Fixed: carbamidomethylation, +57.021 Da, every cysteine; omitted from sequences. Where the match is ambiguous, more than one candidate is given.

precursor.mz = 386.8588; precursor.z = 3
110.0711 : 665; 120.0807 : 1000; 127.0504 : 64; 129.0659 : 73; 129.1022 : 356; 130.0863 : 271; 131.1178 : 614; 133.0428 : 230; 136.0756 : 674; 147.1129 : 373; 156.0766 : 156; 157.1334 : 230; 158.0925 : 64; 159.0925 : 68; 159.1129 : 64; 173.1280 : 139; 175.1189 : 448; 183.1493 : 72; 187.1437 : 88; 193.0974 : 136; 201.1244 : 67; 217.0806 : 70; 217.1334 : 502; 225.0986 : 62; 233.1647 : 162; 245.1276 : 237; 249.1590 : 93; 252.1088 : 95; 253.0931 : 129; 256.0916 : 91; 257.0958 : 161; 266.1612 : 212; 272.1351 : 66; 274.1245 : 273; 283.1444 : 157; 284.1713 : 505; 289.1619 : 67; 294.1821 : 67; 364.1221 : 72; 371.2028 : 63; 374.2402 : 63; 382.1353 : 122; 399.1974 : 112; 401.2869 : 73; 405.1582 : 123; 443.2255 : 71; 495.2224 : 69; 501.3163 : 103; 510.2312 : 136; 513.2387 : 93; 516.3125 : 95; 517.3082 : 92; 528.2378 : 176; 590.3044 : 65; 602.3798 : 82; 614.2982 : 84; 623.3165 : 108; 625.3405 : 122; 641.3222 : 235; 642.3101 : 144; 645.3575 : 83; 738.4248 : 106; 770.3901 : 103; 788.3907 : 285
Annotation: 110.0711 (imm(H)), 120.0807 (imm(F)), 129.1022 (y1-H2O), 130.0863 (y1-NH3), 133.0428 (imm(C(cam))), 147.1129 (y1), 266.1612 (y2-H2O), 274.1245 (b2), 284.1713 (y2), 364.1221 (int EDH-H2O), 382.1353 (int EDH), 399.1974 (y3), 405.1582 (int CPF), 443.2255 (y7(2+)), 510.2312 (y4-H2O), 528.2378 (y4), 623.3165 (y5-H2O), 641.3222 (y5), 770.3901 (y6-H2O), 788.3907 (y6)
Best candidate: LCPFLEDHK
ID confidence: 0.99
Other possibilities: none found
PTMs: only the fixed ones
Error: +0.6 ppm
Matched intensity: 46%
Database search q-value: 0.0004
Taxon: Homo sapiens
Measured neutral mass: 1157.555 Da

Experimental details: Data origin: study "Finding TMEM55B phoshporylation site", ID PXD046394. The sample was prepared from Homo sapiens. Sample conditions: strain: U2OS; material: cells; genotype: TMEM55B wild type-GFP expression (adenovirus); extract: GFP pull-down, gel band, chymotrypsin digest. The spectra come from Orbitrap Fusion Lumos, and fragmentation was by HCD.